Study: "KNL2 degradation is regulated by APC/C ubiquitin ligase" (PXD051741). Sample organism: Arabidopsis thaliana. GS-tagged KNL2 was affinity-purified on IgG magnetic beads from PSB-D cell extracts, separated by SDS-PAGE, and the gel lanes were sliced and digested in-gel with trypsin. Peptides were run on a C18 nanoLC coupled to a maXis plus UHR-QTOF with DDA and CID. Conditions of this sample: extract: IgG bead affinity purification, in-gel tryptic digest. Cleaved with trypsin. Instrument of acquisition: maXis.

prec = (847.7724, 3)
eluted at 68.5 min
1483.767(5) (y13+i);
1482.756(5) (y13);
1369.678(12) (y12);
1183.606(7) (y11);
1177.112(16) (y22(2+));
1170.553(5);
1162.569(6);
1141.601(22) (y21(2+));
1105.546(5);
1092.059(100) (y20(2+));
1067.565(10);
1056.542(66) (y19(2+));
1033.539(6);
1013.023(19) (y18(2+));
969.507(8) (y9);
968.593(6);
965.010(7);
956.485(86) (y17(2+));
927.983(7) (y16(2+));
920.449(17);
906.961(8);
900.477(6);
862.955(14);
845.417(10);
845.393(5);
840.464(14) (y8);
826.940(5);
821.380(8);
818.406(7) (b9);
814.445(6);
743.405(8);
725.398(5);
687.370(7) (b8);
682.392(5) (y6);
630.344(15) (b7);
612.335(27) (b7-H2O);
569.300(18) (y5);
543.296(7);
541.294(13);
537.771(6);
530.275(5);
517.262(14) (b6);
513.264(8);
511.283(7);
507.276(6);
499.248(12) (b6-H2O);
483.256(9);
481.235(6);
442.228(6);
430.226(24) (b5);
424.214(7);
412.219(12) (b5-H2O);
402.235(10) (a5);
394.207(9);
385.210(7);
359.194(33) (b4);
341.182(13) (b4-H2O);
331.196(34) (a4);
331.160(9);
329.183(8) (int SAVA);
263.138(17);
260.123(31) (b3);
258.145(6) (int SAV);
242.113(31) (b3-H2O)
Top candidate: TSAVASLGMIQLWDVETGLGHLDK (very strong)
PTMs: none; Calculated monoisotopic mass: 2540.2945 Da; Mass error: +0.4 ppm; Intensity explained: 72%; Order taken from the database: T1-S2, I10-Q11, D14-V15, T17-G18, G20-K24